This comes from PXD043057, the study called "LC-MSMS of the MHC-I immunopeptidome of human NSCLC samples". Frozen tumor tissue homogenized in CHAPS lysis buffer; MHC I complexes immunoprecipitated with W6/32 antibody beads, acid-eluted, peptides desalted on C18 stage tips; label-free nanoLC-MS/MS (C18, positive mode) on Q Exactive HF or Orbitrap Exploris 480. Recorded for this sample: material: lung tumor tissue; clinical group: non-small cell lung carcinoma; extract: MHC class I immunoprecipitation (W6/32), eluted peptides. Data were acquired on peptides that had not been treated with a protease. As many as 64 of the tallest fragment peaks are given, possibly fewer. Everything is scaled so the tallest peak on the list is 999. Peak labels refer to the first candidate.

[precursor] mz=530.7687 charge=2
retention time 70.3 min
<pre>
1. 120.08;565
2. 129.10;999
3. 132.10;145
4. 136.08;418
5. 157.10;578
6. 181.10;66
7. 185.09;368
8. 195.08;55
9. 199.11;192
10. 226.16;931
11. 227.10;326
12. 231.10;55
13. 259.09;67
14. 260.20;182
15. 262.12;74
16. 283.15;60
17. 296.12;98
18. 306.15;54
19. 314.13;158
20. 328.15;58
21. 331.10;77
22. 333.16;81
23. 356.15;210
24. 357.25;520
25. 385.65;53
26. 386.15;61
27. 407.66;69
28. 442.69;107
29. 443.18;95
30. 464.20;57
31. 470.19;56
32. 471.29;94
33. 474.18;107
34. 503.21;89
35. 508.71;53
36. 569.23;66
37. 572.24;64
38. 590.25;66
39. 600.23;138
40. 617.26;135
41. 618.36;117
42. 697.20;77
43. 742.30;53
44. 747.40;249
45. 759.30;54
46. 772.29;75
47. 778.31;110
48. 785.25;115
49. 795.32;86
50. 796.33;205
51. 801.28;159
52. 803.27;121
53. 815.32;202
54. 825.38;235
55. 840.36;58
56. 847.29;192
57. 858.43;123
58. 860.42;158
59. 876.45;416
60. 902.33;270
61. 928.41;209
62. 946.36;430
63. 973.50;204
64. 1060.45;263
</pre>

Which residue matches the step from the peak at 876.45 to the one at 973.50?
Peak-to-peak difference 97.05; matches proline (P), residue mass 97.05.

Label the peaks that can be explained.
132.10 is y1 +L, 260.20 is y2 +K, 357.25 is y3 +P, 471.29 is y4 +N, 618.36 is y5 +F, 747.40 is y6 +E, 876.45 is y7 +E, 973.50 is y8 +P, 185.09 is b2 +SP, 314.13 is b3 +E, 443.18 is b4 +E, 590.25 is b5 +F, 858.43 is y7-H2O, 296.12 is b3-H2O, 572.24 is b5-H2O, 157.10 is a2, 356.15 is int(PEE), 503.21 is int(PEEF), 617.26 is int(PEEFN), 120.08 is F immonium

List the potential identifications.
{"SPEEFNPKL": "99%"}